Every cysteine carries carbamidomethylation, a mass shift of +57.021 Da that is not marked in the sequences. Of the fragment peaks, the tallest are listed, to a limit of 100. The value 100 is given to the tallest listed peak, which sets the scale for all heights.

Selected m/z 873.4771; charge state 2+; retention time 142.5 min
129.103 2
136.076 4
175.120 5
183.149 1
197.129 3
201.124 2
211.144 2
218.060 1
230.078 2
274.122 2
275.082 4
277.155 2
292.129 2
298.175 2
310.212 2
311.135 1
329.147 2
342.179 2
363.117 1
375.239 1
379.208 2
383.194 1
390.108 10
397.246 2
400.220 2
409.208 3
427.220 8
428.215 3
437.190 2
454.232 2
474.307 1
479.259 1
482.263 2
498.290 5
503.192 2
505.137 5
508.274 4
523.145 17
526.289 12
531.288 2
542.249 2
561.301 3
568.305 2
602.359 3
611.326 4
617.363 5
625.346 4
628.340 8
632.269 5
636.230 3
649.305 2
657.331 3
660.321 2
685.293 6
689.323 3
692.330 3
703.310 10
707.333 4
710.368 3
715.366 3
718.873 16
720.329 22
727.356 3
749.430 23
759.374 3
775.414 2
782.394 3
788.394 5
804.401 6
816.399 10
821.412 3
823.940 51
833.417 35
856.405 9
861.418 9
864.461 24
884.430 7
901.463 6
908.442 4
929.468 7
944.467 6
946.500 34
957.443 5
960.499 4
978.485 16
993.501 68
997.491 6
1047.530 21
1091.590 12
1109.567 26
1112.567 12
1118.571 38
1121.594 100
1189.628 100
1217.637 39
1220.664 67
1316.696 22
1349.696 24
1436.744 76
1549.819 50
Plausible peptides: {"VPLSEVKEDFQVSLR": 0.99}
PTMs: none | Elemental formula: C78H128N20O25 | Monoisotopic mass: 1744.9359 Da | Share of listed intensity explained: 48% | Source protein: aconitate hydratase (BN1205_067770, B9Q836) | Organism: Toxoplasma gondii | Order taken from the database: S13-L14
Marked peaks:
175.120 → y1 +R
375.239 → y3 +SL
474.307 → y4 +V
602.359 → y5 +Q
749.430 → y6 +F
864.461 → y7 +D
993.501 → y8 +E
1121.594 → y9 +K
561.301 → y9 2+
1220.664 → y10 +V
1349.696 → y11 +E
1436.744 → y12 +S
718.873 → y12 2+
1549.819 → y13 +L
775.414 → y13 2+
823.940 → y14 2+ +P
197.129 → b2 +VP
310.212 → b3 +L
397.246 → b4 +S
526.289 → b5 +E
625.346 → b6 +V
710.368 → y12-NH3 2+
508.274 → b5-H2O
498.290 → a5
183.149 → int PL-CO
201.124 → int LS
211.144 → int PL
298.175 → int PLS
427.220 → int PLSE
Apparently also in the isolation window: AGAEVVVASVEDTEIVR/2 at m/z 872.46, with b4 329.147, b5 428.215, y5 617.363, y8 960.499, y9 1047.530, y10 1118.571, y11 1217.637

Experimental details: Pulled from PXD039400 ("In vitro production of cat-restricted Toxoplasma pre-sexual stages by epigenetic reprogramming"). Species listed for the study: Homo sapiens and Toxoplasma gondii RH. Sample conditions: strain: RH AP2XII-1 mAID / AP2XI-2 mAID; material: infected human foreskin fibroblast cells; genotype: AP2XII-1 and AP2XI-2 conditional double knockdown (auxin-inducible degron); treatment: indole-3-acetic acid (AP2 depletion); time: 48 h; medium: DMEM with 10% fetal bovine serum. Proteins were digested with trypsin. For these measurements the instrument was Q Exactive HF.